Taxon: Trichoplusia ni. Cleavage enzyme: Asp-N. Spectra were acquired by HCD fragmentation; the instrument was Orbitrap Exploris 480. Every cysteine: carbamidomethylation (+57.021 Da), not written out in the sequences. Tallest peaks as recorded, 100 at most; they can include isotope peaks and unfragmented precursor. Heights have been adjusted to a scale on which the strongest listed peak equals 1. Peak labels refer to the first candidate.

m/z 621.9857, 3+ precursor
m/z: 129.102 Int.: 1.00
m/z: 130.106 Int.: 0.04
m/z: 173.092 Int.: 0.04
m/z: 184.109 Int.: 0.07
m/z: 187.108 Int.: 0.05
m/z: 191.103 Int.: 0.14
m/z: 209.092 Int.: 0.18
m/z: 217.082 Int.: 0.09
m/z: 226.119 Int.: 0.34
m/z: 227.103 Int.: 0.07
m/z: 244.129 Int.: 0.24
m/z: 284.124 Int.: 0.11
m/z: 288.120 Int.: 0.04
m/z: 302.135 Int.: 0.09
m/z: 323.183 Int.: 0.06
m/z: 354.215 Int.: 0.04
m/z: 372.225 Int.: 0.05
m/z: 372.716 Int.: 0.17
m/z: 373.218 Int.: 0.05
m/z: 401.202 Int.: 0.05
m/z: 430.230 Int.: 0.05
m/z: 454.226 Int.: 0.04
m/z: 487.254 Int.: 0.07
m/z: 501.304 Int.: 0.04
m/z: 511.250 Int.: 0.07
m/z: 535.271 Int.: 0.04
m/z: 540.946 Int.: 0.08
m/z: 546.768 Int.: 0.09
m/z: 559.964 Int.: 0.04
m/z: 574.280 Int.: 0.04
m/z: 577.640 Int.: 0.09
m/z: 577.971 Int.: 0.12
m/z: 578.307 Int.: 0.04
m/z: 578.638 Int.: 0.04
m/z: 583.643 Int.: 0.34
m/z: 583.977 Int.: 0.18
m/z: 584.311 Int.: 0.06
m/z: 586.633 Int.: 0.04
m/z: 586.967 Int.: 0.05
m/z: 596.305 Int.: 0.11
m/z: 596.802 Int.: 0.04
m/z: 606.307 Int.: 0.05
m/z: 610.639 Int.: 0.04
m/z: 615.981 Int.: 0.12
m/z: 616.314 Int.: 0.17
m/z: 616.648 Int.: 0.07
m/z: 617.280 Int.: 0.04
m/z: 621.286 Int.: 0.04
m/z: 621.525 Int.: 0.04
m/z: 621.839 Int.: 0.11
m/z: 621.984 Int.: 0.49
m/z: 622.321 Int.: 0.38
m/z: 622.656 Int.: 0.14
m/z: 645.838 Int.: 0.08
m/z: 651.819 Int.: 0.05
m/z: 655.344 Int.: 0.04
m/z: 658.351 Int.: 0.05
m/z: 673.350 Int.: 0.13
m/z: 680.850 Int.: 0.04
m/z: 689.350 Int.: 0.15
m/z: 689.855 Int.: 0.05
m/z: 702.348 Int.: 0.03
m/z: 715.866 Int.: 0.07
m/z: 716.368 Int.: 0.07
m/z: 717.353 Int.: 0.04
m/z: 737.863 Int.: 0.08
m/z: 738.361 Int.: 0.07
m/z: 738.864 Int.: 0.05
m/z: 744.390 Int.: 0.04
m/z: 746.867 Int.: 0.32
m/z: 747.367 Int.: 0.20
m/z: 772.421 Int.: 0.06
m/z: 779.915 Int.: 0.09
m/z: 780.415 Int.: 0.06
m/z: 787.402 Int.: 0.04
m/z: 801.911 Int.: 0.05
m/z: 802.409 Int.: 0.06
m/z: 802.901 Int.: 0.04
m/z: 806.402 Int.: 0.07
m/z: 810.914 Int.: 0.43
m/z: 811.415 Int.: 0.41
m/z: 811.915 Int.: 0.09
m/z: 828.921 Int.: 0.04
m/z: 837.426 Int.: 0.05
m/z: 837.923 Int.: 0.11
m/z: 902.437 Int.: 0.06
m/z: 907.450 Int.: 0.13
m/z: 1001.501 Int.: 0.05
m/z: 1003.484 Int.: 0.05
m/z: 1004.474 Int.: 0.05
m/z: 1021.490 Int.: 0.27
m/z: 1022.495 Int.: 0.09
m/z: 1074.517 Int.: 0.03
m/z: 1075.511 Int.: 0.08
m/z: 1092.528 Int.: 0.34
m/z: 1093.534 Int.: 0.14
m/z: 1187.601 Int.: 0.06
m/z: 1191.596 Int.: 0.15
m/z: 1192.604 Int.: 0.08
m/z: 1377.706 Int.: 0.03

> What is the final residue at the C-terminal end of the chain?
That is alanine (A).

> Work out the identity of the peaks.
173.092 y_2-H2O
187.108 internal SV
191.103 y_2
217.082 internal DT
226.119 b_2-H2O
227.103 b_2-NH3
244.129 b_2
284.124 internal DSV-H2O
288.120 y_3-H2O
302.135 internal DSV
354.215 b_3-H2O
372.225 b_3
401.202 internal DSVV
430.230 internal KDSV
454.226 y_8(2+)
487.254 b_4
511.250 y_9(2+)
540.946 y_15(3+)
546.768 y_10(2+)
574.280 b_5
583.643 y_16(3+)
583.977 y_16(3+) iso1
584.311 y_16(3+) iso2
596.305 y_11(2+)
596.802 y_11(2+) iso1
615.981 precursor-H2O(3+)
616.314 precursor-NH3(3+)
616.648 precursor-NH3(3+) iso1
621.984 precursor(3+)
622.321 precursor(3+) iso1
622.656 precursor(3+) iso2
645.838 y_12(2+)
655.344 b_6-H2O
673.350 b_6
689.350 y_13(2+)
689.855 y_13(2+) iso1
715.866 b_13(2+)
716.368 b_13(2+) iso1
737.863 y_14-H2O(2+)
738.361 y_14-H2O(2+) iso1
738.864 y_14-H2O(2+) iso2
746.867 y_14(2+)
747.367 y_14(2+) iso1
772.421 b_7
779.915 b_14(2+)
780.415 b_14(2+) iso1
801.911 y_15-H2O(2+)
802.409 y_15-NH3(2+)
806.402 y_7
810.914 y_15(2+)
811.415 y_15(2+) iso1
811.915 y_15(2+) iso2
828.921 b_15-NH3(2+)
837.426 b_15(2+)
907.450 y_8
1003.484 y_9-H2O
1004.474 y_9-NH3
1021.490 y_9
1022.495 y_9 iso1
1074.517 y_10-H2O
1075.511 y_10-NH3
1092.528 y_10
1093.534 y_10 iso1
1187.601 b_11
1191.596 y_11
1192.604 y_11 iso1
1377.706 y_13

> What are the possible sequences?
1. DKKDSVVANTERSKDTA: very strong